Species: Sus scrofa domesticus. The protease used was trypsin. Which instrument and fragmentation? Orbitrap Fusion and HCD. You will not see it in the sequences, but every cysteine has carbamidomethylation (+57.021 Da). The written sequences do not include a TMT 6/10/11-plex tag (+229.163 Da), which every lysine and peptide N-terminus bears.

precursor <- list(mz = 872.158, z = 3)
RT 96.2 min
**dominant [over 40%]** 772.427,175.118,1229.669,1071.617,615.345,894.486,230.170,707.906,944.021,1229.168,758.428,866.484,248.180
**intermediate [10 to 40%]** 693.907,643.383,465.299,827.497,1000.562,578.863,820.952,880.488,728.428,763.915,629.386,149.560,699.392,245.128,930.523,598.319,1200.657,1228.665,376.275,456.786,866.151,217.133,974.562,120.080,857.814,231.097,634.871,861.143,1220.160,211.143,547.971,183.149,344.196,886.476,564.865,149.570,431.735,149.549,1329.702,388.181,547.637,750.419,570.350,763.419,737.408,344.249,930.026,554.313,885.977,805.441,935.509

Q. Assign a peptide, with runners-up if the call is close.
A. RKGEVQEEEPFVLPLTER (0.99)

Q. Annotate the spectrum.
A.
772.427: b9²⁺
175.118: y1
1071.617: y9
615.345: y5
894.486: b11²⁺
230.170: whole tag
707.906: b8²⁺
944.021: b12²⁺
866.484: precursor-NH3³⁺
643.383: b7²⁺
465.299: b4²⁺
827.497: y7
1000.562: b13²⁺
578.863: b6²⁺
820.952: b10²⁺
728.428: y6
763.915: b9-NH3²⁺
699.392: b8-NH3²⁺
245.128: int. PF
598.319: y5-NH3
1200.657: y10
456.786: b4-NH3²⁺
866.151: precursor-H2O³⁺
217.133: int. PF-CO
974.562: y8
120.080: imm(F)
231.097: int. TE
634.871: b7-NH3²⁺
211.143: int. LP
183.149: int. LP-CO
344.196: int. PFV
886.476: b11-NH3²⁺ isotope
1329.702: y11
388.181: y3-NH3
570.350: b6-NH3²⁺
763.419: b9-H2O²⁺
885.977: b11-NH3²⁺
935.509: b12-NH3²⁺